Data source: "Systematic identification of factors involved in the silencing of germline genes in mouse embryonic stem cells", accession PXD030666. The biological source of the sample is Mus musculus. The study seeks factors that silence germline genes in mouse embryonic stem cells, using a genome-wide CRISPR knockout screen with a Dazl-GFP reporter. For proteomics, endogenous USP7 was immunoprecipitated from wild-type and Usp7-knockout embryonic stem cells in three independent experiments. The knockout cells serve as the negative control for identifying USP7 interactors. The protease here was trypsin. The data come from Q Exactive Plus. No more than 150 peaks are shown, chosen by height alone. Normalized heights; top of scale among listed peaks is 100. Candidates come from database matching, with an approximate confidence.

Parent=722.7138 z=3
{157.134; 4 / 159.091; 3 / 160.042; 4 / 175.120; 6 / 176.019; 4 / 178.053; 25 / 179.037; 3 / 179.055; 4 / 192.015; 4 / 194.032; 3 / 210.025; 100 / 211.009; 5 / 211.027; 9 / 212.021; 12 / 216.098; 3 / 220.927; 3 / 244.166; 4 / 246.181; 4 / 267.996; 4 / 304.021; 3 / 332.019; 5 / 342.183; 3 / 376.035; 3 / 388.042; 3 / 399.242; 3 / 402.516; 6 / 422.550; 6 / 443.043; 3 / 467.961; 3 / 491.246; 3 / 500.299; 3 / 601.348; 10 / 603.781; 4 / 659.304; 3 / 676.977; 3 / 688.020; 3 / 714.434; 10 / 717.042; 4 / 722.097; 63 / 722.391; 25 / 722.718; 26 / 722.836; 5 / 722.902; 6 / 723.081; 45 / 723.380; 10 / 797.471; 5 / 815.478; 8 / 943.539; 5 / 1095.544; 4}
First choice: RMVLTLTQQNDESKEFVK
Probability: 0.90
Not ruled out: nothing close
Modifications: none | Formula: C93H156N26O31S | Error: +2.1 ppm | Bond coverage: 8 of 17 | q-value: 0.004 | Protein match: Pericentriolar material 1 protein (Pcm1, Q9R0L6) | Neutral mass: 2165.120 Da | Order taken from the database: R1-L4, D11-F16, V17-K18
Peak assignments: 246.181: y2; 399.242: b7-18^2; 491.246: y8^2; 500.299: b4; 601.348: b5; 603.781: y10-17^2; 714.434: b6; 717.042: precursor-17^3; 797.471: b7-18; 815.478: b7; 943.539: b8; 1095.544: y9